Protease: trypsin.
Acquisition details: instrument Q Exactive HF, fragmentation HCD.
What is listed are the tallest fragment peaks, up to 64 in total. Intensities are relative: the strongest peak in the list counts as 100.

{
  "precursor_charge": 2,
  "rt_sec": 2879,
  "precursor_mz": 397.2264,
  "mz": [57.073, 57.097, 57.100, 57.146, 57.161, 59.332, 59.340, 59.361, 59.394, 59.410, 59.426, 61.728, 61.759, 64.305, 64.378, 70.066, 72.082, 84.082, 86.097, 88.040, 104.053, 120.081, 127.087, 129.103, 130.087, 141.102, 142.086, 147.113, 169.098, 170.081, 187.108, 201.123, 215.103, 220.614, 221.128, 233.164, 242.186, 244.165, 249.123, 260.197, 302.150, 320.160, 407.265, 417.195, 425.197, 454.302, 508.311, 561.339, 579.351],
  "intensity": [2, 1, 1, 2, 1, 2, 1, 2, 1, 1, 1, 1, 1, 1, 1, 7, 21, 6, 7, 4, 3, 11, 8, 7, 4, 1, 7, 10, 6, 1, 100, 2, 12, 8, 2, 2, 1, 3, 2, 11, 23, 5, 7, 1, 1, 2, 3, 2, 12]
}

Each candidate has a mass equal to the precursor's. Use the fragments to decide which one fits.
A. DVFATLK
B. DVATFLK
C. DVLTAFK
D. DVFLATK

B

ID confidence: 99%
Fragment matches: 147.113 [y1], 260.197 [y2], 407.265 [y3], 508.311 [y4], 579.351 [y5], 215.103 [b2], 129.103 [y1-H2O], 130.087 [y1-NH3], 242.186 [y2-H2O], 561.339 [y5-H2O], 88.040 [a1], 187.108 [a2], 221.128 [internal TF-CO], 249.123 [internal TF], 302.150 [internal ATF-H2O], 320.160 [internal ATF], 72.082 [immonium V], 84.082 [immonium K-NH3], 86.097 [immonium L/I], 120.081 [immonium F]